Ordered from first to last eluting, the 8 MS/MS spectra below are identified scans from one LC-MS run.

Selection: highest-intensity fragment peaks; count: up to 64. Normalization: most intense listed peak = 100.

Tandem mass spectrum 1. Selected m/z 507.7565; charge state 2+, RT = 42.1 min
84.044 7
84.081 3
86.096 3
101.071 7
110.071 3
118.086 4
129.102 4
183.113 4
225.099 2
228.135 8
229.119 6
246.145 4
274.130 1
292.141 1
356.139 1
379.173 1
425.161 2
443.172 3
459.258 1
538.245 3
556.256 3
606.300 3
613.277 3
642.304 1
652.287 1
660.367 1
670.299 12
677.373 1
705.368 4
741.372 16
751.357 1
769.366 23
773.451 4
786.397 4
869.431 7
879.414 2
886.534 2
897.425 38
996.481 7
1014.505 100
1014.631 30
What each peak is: 118.086 = y1, 246.145 = y2, 459.258 = y5, 356.139 = b3, 443.172 = b4, 556.256 = b5, 613.277 = b6, 670.299 = b7, 769.366 = b8, 897.425 = b9, 228.135 = y2-H2O, 229.119 = y2-NH3, 292.141 = b3-CH4SO, 379.173 = b4-CH4SO, 425.161 = b4-H2O, 538.245 = b5-H2O, 606.300 = b7-CH4SO, 652.287 = b7-H2O, 705.368 = b8-CH4SO, 751.357 = b8-H2O, 879.414 = b9-H2O, 642.304 = a7, 741.372 = a8, 869.431 = a9, 1014.505 = precursor, 84.044 = immonium Q-NH3, 86.096 = immonium L/I, 101.071 = immonium Q, 110.071 = immonium H
Potential peptides:
1. AM[+15.9949]HSIGGVQV 99%
Theoretical neutral mass: 1013.4964 Da
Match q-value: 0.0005
Protein match: Lipopolysaccharide-responsive and beige-like anchor protein (LRBA, P50851)
Position in protein: 466-475
Neutral mass: 1013.498 Da

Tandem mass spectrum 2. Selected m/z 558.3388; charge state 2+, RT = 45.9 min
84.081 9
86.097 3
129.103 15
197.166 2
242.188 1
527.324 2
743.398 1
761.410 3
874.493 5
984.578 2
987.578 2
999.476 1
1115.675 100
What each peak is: 761.410 = y7, 874.493 = y8, 987.578 = y9, 242.188 = b2, 984.578 = b9, 743.398 = y7-H2O, 1115.675 = precursor, 84.081 = immonium K-NH3, 86.097 = immonium L/I
Potential peptides:
1. KILGEKVSEI 90%
Theoretical neutral mass: 1114.6598 Da
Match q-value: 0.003
Protein match: Bromodomain adjacent to zinc finger domain protein 2A (BAZ2A, Q9UIF9)
Position in protein: 921-930
Neutral mass: 1114.663 Da

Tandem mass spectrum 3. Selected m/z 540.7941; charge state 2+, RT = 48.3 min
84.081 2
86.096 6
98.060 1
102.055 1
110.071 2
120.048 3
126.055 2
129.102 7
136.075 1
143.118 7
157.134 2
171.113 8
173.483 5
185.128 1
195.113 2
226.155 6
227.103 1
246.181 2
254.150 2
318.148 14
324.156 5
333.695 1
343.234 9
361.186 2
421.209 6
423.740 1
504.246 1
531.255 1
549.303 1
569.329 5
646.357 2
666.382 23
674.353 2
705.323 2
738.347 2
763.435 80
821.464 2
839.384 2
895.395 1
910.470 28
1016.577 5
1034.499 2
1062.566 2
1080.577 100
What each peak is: 246.181 = y2, 343.234 = y3, 569.329 = y5, 666.382 = y6, 333.695 = y6²⁺, 763.435 = y7, 910.470 = y8, 171.113 = b2, 318.148 = b3, 738.347 = b7, 254.150 = b3-CH4SO, 674.353 = b7-CH4SO, 143.118 = a2, 1080.577 = precursor, 195.113 = internal-PP, 226.155 = internal-PK, 227.103 = internal-PE, 324.156 = internal-PPE, 421.209 = internal-PPPE, 549.303 = internal-PPEPK, 646.357 = internal-PPPEPK, 84.081 = immonium K-NH3, 86.096 = immonium L/I, 102.055 = immonium E
Potential peptides:
1. GLM[+15.9949]PPPEPKV 99%
Theoretical neutral mass: 1079.5685 Da
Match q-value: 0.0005
Protein match: U4/U6 small nuclear ribonucleoprotein Prp3 (PRPF3, O43395)
Position in protein: 467-476
Neutral mass: 1079.574 Da

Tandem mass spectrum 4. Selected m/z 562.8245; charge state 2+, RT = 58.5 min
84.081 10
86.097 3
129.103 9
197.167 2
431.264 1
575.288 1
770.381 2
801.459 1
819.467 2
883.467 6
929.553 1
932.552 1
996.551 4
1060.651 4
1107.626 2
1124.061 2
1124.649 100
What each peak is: 770.381 = y6, 883.467 = y7, 996.551 = y8, 84.081 = immonium K-NH3, 86.097 = immonium L/I
Potential peptides:
1. KLLSKFEM[+15.9949]I 90%
Theoretical neutral mass: 1123.6311 Da
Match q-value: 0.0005
Neutral mass: 1123.634 Da

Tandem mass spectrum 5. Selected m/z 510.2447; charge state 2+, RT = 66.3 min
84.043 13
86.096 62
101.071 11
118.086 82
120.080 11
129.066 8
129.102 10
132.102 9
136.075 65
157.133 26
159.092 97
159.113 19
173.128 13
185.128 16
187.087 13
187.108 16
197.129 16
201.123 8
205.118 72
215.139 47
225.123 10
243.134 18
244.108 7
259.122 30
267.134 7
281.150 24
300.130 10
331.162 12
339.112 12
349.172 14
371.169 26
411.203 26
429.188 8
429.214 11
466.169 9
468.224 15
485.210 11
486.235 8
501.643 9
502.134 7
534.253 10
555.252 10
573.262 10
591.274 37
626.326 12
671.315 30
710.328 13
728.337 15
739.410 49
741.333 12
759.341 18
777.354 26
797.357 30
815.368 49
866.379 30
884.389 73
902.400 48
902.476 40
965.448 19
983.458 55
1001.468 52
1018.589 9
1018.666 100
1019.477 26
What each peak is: 118.086 = y1, 205.118 = y2, 349.172 = y4, 534.253 = y6, 591.274 = y7, 777.354 = y8, 243.134 = b2, 429.214 = b3, 486.235 = b4, 671.315 = b6, 728.337 = b7, 815.368 = b8, 902.400 = b9, 187.108 = y2-H2O, 331.162 = y4-H2O, 573.262 = y7-H2O, 759.341 = y8-H2O, 225.123 = b2-H2O, 411.203 = b3-H2O, 468.224 = b4-H2O, 710.328 = b7-H2O, 797.357 = b8-H2O, 884.389 = b9-H2O, 215.139 = a2, 1019.477 = precursor, 244.108 = internal-WG, 300.130 = internal-GGQG, 429.188 = internal-WGGQ, 86.096 = immonium L/I, 101.071 = immonium Q, 159.092 = immonium W
Potential peptides:
1. ELWGGQGSSV 99%
Theoretical neutral mass: 1018.4720 Da
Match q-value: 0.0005
Protein match: Zinc finger protein 212 (ZNF212, Q9UDV6)
Position in protein: 250-259
Neutral mass: 1018.475 Da

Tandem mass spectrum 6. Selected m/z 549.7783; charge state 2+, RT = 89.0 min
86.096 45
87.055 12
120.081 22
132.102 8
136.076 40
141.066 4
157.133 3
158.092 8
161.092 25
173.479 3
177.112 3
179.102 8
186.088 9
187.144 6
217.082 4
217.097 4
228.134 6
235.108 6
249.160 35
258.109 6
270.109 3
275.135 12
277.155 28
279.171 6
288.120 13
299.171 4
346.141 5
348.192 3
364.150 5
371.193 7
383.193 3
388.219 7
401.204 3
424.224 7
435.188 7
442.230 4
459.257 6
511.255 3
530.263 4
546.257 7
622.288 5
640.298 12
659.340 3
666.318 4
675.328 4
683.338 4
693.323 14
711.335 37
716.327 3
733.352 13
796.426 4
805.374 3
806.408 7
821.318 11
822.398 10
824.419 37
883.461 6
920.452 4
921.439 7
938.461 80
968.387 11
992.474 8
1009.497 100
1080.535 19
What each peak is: 161.092 = y2, 275.135 = y3, 388.219 = y4, 459.257 = y5, 675.328 = y7, 822.398 = y8, 277.155 = b2, 424.224 = b3, 511.255 = b4, 640.298 = b5, 711.335 = b6, 824.419 = b7, 938.461 = b8, 1009.497 = b9, 258.109 = y3-NH3, 371.193 = y4-NH3, 442.230 = y5-NH3, 805.374 = y8-NH3, 622.288 = b5-H2O, 693.323 = b6-H2O, 806.408 = b7-H2O, 920.452 = b8-H2O, 921.439 = b8-NH3, 992.474 = b9-NH3, 249.160 = a2, 683.338 = a6, 796.426 = a7, 158.092 = internal-NA-CO, 186.088 = internal-NA, 217.082 = internal-SE, 217.097 = internal-FS-H2O, 228.134 = internal-LN, 235.108 = internal-FS, 270.109 = internal-SEA-H2O, 288.120 = internal-SEA, 299.171 = internal-ALN, 346.141 = internal-FSE-H2O, 348.192 = internal-LFS, 364.150 = internal-FSE, 401.204 = internal-SEAL, 435.188 = internal-FSEA, 86.096 = immonium L/I, 87.055 = immonium N, 120.081 = immonium F, 136.076 = immonium Y
Potential peptides:
1. YLFSEALNAA 99%
Theoretical neutral mass: 1097.5393 Da
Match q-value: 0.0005
Protein match: Lipopolysaccharide-responsive and beige-like anchor protein (LRBA, P50851)
Position in protein: 365-374
Neutral mass: 1097.542 Da

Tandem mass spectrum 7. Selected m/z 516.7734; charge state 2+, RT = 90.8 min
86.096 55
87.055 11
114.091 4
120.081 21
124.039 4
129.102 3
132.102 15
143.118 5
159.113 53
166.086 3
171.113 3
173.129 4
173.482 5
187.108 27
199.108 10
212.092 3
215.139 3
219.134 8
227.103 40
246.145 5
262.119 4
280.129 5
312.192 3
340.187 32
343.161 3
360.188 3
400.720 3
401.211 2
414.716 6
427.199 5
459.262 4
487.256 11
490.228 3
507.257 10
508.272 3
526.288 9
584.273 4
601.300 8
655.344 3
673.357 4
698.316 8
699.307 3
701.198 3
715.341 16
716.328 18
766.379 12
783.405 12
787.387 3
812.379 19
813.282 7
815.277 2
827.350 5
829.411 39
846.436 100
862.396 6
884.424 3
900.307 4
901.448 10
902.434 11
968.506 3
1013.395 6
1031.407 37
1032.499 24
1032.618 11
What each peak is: 132.102 = y1, 246.145 = y2, 360.188 = y3, 507.257 = y4, 846.436 = y7, 187.108 = b2, 526.288 = b5, 673.357 = b6, 901.448 = b8, 114.091 = y1-H2O, 343.161 = y3-NH3, 490.228 = y4-NH3, 829.411 = y7-NH3, 508.272 = b5-H2O, 655.344 = b6-H2O, 884.424 = b8-NH3, 159.113 = a2, 199.108 = internal-PE-CO, 227.103 = internal-PE, 262.119 = internal-FN, 340.187 = internal-PEI, 487.256 = internal-PEIF, 601.300 = internal-PEIFN, 715.341 = internal-PEIFNN, 86.096 = immonium L/I, 87.055 = immonium N, 120.081 = immonium F
Potential peptides:
1. SVPEIFNNI 99%
Theoretical neutral mass: 1031.5288 Da
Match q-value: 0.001
Protein match: 1-phosphatidylinositol 4,5-bisphosphate phosphodiesterase eta-1 (PLCH1, Q4KWH8)
Position in protein: 1416-1424
Neutral mass: 1031.532 Da

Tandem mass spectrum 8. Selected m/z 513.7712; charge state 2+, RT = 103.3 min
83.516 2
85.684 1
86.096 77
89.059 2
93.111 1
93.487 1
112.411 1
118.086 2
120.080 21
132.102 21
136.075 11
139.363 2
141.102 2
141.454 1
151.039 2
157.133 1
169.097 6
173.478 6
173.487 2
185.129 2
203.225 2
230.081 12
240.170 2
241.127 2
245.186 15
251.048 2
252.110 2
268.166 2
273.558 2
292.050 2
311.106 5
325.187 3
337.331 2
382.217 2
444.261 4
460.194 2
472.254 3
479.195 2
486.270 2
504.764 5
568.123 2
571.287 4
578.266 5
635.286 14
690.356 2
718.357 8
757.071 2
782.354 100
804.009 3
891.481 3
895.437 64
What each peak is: 132.102 = y1, 245.186 = y2, 311.106 = b2, 479.195 = b4, 578.266 = b5, 635.286 = b6, 782.354 = b7, 895.437 = b8, 571.287 = b6-CH4SO, 718.357 = b7-CH4SO, 504.764 = precursor-H2O²⁺, 141.102 = internal-PA-CO, 169.097 = internal-PA, 268.166 = internal-PAV, 325.187 = internal-PAVG, 472.254 = internal-PAVGF, 86.096 = immonium L/I, 120.080 = immonium F, 136.075 = immonium Y
Potential peptides:
1. YM[+15.9949]PAVGFLL 99%
Theoretical neutral mass: 1025.5256 Da
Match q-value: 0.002
Protein match: GPI-anchor transamidase component GPAA1 (GPAA1, O43292)
Position in protein: 374-382
Neutral mass: 1025.528 Da

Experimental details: organism=Homo sapiens. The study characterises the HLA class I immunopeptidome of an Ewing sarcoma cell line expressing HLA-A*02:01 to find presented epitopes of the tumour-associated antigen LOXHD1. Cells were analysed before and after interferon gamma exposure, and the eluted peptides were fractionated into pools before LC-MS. HLA-I complexes from SK-N-MC/HLA-A*02:01 cells were immunoprecipitated (bb7.2 then w6/32) and acid-eluted. Peptides were fractionated on monolithic C18 RP-HPLC into pools, then analysed label-free on an Orbitrap Fusion. Sample conditions: run type: fraction series; strain: SK-N-MC expressing HLA-A*02:01; material: cells; health: Ewing sarcoma; treatment: untreated; extract: HLA class I peptides (bb7.2 immunoprecipitation); fraction: 8. Enzyme field: none; sample not digested. Mass spectrometer used: Orbitrap Fusion.